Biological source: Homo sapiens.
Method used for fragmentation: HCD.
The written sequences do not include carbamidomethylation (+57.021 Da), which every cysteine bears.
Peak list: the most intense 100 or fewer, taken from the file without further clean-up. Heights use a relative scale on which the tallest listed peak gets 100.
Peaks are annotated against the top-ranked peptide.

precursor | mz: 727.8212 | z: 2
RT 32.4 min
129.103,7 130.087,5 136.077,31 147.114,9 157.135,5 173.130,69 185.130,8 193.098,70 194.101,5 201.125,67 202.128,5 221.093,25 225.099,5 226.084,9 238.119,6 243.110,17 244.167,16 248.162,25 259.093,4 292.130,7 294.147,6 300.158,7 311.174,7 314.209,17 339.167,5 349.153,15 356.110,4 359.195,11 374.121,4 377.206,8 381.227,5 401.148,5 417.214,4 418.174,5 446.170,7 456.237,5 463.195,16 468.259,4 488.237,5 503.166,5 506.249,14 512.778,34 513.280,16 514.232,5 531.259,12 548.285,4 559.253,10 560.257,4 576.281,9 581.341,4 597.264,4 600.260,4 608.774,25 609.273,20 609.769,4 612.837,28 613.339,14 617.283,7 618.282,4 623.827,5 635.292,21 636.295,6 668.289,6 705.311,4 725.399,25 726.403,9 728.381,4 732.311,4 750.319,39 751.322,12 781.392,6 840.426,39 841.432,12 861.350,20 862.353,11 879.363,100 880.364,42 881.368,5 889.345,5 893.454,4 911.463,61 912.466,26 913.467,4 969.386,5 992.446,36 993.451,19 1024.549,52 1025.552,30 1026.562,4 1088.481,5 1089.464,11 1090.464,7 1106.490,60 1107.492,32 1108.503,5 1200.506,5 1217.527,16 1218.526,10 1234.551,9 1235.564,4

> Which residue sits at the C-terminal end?
Lysine, i.e. K.

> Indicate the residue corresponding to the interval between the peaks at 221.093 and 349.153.
The spacing comes out at 128.060. That corresponds to glutamine (Q), residue mass 128.059.

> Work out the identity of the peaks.
| m/z | ion |
|---|---|
| 147.114 | y1 +K |
| 248.162 | y2 +T |
| 377.206 | y3 +E |
| 506.249 | y4 +E |
| 635.292 | y5 +E |
| 750.319 | y6 +D |
| 879.363 | y7 +E |
| 992.446 | y8 +I |
| 1106.490 | y9 +N |
| 1234.551 | y10 +Q |
| 221.093 | b2 +GY |
| 349.153 | b3 +Q |
| 463.195 | b4 +N |
| 576.281 | b5 +I |
| 129.103 | y1-H2O |
| 130.087 | y1-NH3 |
| 359.195 | y3-H2O |
| 488.237 | y4-H2O |
| 617.283 | y5-H2O |
| 732.311 | y6-H2O |
| 861.350 | y7-H2O |
| 1088.481 | y9-H2O |
| 1089.464 | y9-NH3 |
| 1217.527 | y10-NH3 |
| 608.774 | y10-H2O++ |
| 446.170 | b4-NH3 |
| 559.253 | b5-NH3 |
| 193.098 | a2 |
| 548.285 | a5 |
| 243.110 | int QN |
| 259.093 | int EE |
| 292.130 | int YQ |
| 356.110 | int EDE-H2O |
| 374.121 | int EDE |
| 503.166 | int EDEE |
| 136.077 | imm Y |
| 194.101 | a2 isotope |
| 560.257 | b5-NH3 isotope |
| 609.273 | y10-H2O++ isotope |
| 609.769 | y10-H2O++ 2nd isotope |
| 618.282 | y5-H2O isotope |
| 636.295 | y5 isotope |
| 751.322 | y6 isotope |
| 862.353 | y7-H2O isotope |
| 880.364 | y7 isotope |
| 881.368 | y7 2nd isotope |
| 993.451 | y8 isotope |
| 1090.464 | y9-NH3 isotope |
| 1107.492 | y9 isotope |
| 1108.503 | y9 2nd isotope |
| 1218.526 | y10-NH3 isotope |
| 1235.564 | y10 isotope |

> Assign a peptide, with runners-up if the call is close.
GYQNIEDEEETK (confidence 99%)

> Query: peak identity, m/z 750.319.
m/z: 750.319 | Ion: y6 | Description: the last 6 residues (DEEETK), charge 1+